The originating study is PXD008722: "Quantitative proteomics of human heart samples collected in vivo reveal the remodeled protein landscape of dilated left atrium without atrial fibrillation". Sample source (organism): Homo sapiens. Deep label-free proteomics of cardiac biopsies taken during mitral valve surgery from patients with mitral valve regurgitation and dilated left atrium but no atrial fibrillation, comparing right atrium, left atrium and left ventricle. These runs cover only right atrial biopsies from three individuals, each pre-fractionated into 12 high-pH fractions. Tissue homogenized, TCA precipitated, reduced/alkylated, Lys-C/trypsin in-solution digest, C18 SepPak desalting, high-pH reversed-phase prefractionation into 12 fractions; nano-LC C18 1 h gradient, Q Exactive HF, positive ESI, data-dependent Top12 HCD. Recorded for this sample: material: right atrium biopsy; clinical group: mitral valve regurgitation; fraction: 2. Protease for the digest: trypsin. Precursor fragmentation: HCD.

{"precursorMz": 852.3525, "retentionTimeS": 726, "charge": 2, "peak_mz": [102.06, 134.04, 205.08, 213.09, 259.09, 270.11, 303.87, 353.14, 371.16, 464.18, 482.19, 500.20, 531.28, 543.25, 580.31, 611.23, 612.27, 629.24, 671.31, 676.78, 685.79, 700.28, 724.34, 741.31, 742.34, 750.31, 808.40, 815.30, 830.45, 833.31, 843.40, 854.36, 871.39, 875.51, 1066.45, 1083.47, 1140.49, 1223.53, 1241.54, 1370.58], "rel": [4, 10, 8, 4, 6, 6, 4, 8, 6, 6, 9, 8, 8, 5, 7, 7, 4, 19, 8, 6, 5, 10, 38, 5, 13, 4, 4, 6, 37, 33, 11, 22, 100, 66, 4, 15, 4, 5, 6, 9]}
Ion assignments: {"immonium E": 102.06, "y1": 134.04, "y2": 205.08, "int(PD)": 213.09, "int(EE)": 259.09, "int(PDG)": 270.11, "int(PDGT)": 371.16, "int(PDGTE)": 500.20, "b4": 543.25, "b11-H2O²⁺": 612.27, "int(PDGTEE)": 629.24, "b5": 671.31, "b12-H2O²⁺": 676.78, "b12²⁺": 685.79, "b6-H2O": 724.34, "b13-H2O²⁺": 741.31, "b6": 742.34, "b13²⁺": 750.31, "y8-H2O": 815.30, "y8": 833.31, "a7": 843.40, "b7-NH3": 854.36, "b7": 871.39, "b9-NH3": 1066.45, "b9": 1083.47, "b10": 1140.49, "b11-H2O": 1223.53, "b11": 1241.54, "b12": 1370.58}
Candidates:
1. QREEQAEPDGTEEAD (secure, 99%)
Mods: none; Backbone bonds with an ion: 10 of 14; Protein match: Myosin-7 (MYH7, P12883); Residues: 368-382; Precursor neutral mass: 1702.690 Da; Order taken from the database: Q1-E4, P8-D9